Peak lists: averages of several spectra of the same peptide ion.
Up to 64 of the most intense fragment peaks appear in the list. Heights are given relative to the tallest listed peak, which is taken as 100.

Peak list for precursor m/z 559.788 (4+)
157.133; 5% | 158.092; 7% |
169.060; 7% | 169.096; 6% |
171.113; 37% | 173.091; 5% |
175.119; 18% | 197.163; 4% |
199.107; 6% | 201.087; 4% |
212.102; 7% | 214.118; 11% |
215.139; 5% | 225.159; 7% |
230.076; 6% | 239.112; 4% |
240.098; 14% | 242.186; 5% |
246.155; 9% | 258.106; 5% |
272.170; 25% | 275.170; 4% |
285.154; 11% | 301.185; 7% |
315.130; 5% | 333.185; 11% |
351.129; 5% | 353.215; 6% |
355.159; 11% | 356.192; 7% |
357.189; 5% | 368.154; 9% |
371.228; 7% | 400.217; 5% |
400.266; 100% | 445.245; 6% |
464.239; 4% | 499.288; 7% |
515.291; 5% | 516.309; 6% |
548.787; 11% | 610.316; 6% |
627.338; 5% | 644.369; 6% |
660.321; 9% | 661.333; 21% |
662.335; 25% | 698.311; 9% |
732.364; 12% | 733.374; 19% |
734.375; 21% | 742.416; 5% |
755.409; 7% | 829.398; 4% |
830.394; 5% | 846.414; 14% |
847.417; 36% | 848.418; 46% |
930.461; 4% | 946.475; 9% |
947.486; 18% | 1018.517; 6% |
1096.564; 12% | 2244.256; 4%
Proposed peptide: KLEQQQANAEPEQQVDPRK (prob. 0.99)
Molecular formula: C93H154N30O34; Monoisotopic mass: 2235.1244 Da; Explained intensity: 30%; Species: Escherichia coli
Peak labels: b2-NH3 = 225.159, b2 = 242.186, internal NAE = 315.130, b3-H2O = 353.215, internal PEQ = 355.159, internal QQV = 356.192, b3 = 371.228, y3 = 400.266, b4 = 499.288, y4 = 515.291, y9++ = 548.787, b5-NH3 = 610.316, b5 = 627.338, y13-H2O++ = 732.364, y6 = 742.416, b6 = 755.409, y9 = 1096.564

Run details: The specimen is from Escherichia coli. Fragmentation | HCD.